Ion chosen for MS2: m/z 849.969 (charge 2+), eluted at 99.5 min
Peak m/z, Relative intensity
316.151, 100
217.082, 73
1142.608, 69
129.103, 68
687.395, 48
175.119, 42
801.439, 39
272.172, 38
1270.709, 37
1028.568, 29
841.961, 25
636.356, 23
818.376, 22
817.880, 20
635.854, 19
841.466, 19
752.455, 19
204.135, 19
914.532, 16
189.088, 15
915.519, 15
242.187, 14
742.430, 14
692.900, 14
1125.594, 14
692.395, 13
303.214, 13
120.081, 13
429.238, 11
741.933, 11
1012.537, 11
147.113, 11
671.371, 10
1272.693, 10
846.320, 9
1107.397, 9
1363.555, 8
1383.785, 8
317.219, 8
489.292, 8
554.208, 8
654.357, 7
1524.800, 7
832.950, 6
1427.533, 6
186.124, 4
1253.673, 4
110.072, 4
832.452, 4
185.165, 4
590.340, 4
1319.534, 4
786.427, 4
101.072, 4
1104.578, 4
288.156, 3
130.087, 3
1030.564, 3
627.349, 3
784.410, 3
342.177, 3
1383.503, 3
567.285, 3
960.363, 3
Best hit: SEVIKNNLNPTWKR
P(correct): 0.99
Molecular formula: C75H123N23O22
Theoretical neutral mass: 1697.9213 Da
Protein match: Copine-1 (CPNE1, Q99829)
Organism: Homo sapiens
Ions assigned: y1 +R (175.119); y2 +K (303.214); y3 +W (489.292); y4 +T (590.340); y5 +P (687.395); y6 +N (801.439); y7 +L (914.532); y8 +N (1028.568); y9 +N (1142.608); y10 +K (1270.709); y10++ (635.854); y11 +I (1383.785); y11++ (692.395); y12++ +V (741.933); b2 +SE (217.082); b3 +V (316.151); b4 +I (429.238); b6 +KN (671.371); b9 +NLN (1012.537); b13 (1524.800); y6-NH3 (784.410); y9-NH3 (1125.594); y10-NH3 (1253.673); y10-NH3++ (627.349); b6-NH3 (654.357); a2 (189.088); a3 (288.156); parent-NH3++ (841.466); IK internal (242.187); NNL internal (342.177); y10++ iso1 (636.356); y11++ iso1 (692.900); y12++ iso1 (742.430); parent-NH3++ iso1 (841.961)

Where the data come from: Species of origin: Homo sapiens. The peptides result from digestion with trypsin. Method used for fragmentation: HCD.